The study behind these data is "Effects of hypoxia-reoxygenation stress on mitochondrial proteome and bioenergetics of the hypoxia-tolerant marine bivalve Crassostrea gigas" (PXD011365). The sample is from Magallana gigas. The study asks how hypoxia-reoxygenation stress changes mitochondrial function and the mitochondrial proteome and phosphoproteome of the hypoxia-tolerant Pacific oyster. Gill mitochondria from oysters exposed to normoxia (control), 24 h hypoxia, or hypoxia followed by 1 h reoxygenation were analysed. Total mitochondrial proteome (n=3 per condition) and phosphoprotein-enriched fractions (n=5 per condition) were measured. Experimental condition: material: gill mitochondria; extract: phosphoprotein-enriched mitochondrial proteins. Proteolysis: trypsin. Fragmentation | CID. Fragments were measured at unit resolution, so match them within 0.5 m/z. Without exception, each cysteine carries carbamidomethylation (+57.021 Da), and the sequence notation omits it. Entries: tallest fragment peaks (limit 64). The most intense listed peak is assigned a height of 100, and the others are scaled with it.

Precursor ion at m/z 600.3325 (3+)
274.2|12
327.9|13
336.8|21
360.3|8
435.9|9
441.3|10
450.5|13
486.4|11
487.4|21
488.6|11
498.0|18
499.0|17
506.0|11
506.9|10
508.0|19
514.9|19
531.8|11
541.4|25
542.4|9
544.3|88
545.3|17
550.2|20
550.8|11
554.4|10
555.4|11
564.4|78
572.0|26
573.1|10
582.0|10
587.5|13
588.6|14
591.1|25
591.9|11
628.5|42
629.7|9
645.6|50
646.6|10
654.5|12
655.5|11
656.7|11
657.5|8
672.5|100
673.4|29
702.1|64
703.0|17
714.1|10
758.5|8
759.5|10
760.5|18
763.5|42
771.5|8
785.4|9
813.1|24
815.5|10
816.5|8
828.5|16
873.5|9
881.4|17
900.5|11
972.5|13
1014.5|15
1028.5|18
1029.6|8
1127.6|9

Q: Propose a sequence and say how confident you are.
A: KLDAILMDAGVQGNVVR (99%)

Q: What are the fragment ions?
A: 274.2 -> y2, 327.9 -> b6(2+), 336.8 -> y6(2+), 450.5 -> y9(2+), 486.4 -> b9(2+), 487.4 -> y4, 508.0 -> y10(2+), 514.9 -> b10(2+), 541.4 -> b5, 542.4 -> b5 M+1, 544.3 -> y5, 545.3 -> y5 M+1, 564.4 -> b11(2+), 628.5 -> b12(2+), 654.5 -> b6, 672.5 -> y6, 673.4 -> y6 M+1, 714.1 -> b14(2+), 763.5 -> b15(2+), 771.5 -> y7, 785.4 -> b7, 813.1 -> b16(2+), 828.5 -> y8, 900.5 -> b8, 1014.5 -> y10, 1028.5 -> b10, 1029.6 -> b10 M+1, 1127.6 -> b11

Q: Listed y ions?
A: y2, y4, y5, y6, y7, y8, y9 and y10.

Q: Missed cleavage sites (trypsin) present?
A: 1, located after K1.

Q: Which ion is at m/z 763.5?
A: m/z 763.5 corresponds to b15(2+), i.e. the first 15 residues (KLDAILMDAGVQGNV), charge 2+.